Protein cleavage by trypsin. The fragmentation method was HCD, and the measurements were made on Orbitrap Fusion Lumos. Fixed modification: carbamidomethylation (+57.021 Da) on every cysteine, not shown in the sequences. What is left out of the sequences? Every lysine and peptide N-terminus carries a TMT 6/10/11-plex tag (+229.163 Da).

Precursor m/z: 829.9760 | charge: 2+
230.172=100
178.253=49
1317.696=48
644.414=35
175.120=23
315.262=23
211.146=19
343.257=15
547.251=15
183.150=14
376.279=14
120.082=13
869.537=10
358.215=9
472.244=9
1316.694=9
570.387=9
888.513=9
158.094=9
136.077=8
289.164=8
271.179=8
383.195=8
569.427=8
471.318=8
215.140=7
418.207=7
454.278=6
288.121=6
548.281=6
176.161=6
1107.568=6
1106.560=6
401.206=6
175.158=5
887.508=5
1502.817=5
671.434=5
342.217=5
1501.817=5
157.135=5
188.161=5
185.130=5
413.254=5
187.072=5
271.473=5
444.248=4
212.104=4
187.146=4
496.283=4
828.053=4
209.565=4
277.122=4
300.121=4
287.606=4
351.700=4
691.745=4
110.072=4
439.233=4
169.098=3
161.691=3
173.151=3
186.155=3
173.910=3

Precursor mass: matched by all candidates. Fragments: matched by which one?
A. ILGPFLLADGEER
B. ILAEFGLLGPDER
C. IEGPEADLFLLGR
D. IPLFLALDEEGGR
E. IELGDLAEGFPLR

The answer is D, IPLFLALDEEGGR. The number of matched b and y ions is 3 for A, 3 for B, 3 for C, 7 for D and 3 for E.

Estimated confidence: 0.99
Peak identities:
  120.082 imm F
  158.094 y1-NH3
  175.120 y1
  230.172 tag ion
  289.164 y3
  315.262 a1
  343.257 b1
  418.207 y4
  547.251 y5
  1106.560 y10
  1107.568 y10 isotope
  1316.694 y12